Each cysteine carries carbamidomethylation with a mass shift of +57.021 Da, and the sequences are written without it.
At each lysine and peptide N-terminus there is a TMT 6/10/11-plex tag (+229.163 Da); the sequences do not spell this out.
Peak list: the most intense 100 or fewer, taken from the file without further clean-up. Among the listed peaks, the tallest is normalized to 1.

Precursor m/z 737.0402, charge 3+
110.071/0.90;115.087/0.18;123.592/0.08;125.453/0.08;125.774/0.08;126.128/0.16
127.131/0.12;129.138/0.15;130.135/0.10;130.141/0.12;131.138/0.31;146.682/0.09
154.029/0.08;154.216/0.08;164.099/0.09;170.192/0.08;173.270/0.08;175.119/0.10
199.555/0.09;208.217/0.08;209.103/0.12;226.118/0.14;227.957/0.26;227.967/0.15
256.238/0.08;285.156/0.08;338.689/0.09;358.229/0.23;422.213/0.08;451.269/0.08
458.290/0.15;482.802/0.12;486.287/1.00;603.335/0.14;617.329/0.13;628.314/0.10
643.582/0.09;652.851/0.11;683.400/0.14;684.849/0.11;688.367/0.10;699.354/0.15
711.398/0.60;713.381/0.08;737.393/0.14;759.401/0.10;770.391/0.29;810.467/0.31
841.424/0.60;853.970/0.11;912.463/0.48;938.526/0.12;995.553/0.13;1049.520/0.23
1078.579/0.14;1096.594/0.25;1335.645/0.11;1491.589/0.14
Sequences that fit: {"GAQPQVQGTHAAAAAANNM(+15.99)R": "high, 99%"}
Modified residues: oxidation on M19 | Calculated mass: 2208.1021 Da | Explained intensity: 74% | Backbone bonds with an ion: 12 of 19 | Source protein: Polyadenylate-binding protein (pAbp, P21187) | Position in protein: 469-488 | Observed mass: 2208.099 Da | Order not fixed by the main ion series: G1-A2, P4-Q5, A15-M19
What each peak is:
y1: 175.119
b2: 358.229
b3: 486.287
b5: 711.398
b6: 810.467
b7: 938.526
b8: 995.553
b9: 1096.594
b10++: 617.329
b11++: 652.851
b12++: 688.367
b14++: 759.401
y6-CH4SO: 628.314
y7-CH4SO: 699.354
y8-CH4SO: 770.391
y9-CH4SO: 841.424
y10-CH4SO: 912.463
y11-CH4SO: 1049.520
y14-CH4SO: 1335.645
b9-H2O: 1078.579
a3: 458.290
a5: 683.400
internal HA: 209.103
internal QP: 226.118
internal VQG: 285.156
immonium H: 110.071
reporter: 126.128
reporter: 127.131
reporter: 129.138
reporter: 130.135
reporter: 130.141
reporter: 131.138

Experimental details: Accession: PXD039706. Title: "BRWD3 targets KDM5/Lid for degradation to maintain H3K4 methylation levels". Taxon: Drosophila melanogaster. Sample conditions: material: embryos; time: 18-24 h after egg laying; extract: anti-HA immunoprecipitation; mixed conditions: BRWD3-HA IP and Oregon-R control IP, 3 replicates each. Protein digestion was performed with trypsin. These are HCD spectra acquired on Orbitrap Fusion.